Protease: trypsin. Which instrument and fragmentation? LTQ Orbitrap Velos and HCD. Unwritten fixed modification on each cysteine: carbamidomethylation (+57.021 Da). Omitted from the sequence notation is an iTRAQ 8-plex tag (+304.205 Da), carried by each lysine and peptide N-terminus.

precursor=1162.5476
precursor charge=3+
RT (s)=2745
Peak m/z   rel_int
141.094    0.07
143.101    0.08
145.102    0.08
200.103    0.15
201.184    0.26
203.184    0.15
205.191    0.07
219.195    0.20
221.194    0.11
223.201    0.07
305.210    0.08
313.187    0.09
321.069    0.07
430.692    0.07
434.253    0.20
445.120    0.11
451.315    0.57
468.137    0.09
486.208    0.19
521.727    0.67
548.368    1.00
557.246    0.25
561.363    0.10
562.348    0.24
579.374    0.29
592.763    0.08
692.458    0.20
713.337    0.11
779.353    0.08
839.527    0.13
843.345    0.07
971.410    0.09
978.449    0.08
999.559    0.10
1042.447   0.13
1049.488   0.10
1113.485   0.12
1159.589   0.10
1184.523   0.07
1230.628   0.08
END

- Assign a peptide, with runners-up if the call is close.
  EM[Oxidation]M[Oxidation]DQAAAQLAQDNCELACCFIQK - very likely, 90%

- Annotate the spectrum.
  305.210 → whole tag
313.187 → internal AQL
434.253 → b1
451.315 → y1
468.137 → internal CCF
561.363 → y2-H2O
562.348 → y2-NH3
579.374 → y2
692.458 → y3
779.353 → b4-CH4SO
839.527 → y4
843.345 → b4
971.410 → b5
978.449 → b6-CH4SO
999.559 → y5
1042.447 → b6
1049.488 → b7-CH4SO
1113.485 → b7
1159.589 → y6
1184.523 → b8
1230.628 → y7